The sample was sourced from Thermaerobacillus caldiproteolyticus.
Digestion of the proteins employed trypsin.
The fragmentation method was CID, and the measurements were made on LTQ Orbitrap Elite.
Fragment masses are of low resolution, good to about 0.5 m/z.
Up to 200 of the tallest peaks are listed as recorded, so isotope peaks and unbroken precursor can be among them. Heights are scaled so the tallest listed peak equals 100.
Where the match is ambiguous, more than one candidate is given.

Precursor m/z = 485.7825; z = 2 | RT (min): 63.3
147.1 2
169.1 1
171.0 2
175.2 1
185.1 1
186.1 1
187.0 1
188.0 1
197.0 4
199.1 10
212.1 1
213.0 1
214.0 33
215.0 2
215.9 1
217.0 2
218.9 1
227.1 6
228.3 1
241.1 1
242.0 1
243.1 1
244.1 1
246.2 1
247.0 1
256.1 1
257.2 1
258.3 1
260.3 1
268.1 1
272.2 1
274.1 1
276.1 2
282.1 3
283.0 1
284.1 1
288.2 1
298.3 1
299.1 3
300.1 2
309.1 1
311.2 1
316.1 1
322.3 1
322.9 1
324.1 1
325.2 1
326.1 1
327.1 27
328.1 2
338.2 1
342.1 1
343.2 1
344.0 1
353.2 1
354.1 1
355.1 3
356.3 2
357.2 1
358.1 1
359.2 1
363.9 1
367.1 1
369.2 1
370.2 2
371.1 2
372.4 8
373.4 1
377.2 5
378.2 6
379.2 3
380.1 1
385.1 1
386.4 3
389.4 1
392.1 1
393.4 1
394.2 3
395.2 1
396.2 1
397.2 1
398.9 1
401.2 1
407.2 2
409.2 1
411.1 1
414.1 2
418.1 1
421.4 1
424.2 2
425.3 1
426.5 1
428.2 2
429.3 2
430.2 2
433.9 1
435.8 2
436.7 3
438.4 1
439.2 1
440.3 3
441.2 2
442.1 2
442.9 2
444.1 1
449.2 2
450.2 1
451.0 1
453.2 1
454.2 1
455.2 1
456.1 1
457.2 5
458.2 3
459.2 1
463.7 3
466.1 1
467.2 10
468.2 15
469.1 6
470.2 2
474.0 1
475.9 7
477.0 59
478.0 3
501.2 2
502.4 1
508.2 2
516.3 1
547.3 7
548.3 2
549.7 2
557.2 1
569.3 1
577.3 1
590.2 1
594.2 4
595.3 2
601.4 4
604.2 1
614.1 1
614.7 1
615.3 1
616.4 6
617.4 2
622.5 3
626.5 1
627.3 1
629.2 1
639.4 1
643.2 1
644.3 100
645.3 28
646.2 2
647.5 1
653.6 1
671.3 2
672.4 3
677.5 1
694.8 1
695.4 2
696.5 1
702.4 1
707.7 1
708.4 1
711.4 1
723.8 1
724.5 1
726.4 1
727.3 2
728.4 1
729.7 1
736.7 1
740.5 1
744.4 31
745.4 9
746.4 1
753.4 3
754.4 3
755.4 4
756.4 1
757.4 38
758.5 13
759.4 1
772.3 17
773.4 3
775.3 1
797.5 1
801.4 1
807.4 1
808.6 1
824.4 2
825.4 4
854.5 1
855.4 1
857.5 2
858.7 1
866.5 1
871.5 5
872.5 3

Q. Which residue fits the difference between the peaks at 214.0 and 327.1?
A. The step is 113.1; leucine or isoleucine (L/I) has residue mass 113.1 and matches it.

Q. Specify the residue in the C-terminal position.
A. Residue: lysine (K).

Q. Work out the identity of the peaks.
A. 197.0 is b2-NH3; 214.0 is b2; 327.1 is b3; 377.2 is y3; 477.0 is precursor-H2O²⁺; 547.3 is y5; 548.3 is y5+i; 644.3 is y6; 645.3 is y6+i; 757.4 is y7; 758.5 is y7+i; 824.4 is b8; 871.5 is y8; 872.5 is y8+i

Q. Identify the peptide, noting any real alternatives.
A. VNLPGITEK
Posterior probability: 0.99

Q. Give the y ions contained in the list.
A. y3, y5, y6, y7 and y8.

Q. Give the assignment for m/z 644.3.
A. The peak at m/z 644.3 is assigned to y6, which represents the last 6 residues (PGITEK), charge 1+.

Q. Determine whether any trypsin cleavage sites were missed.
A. None present.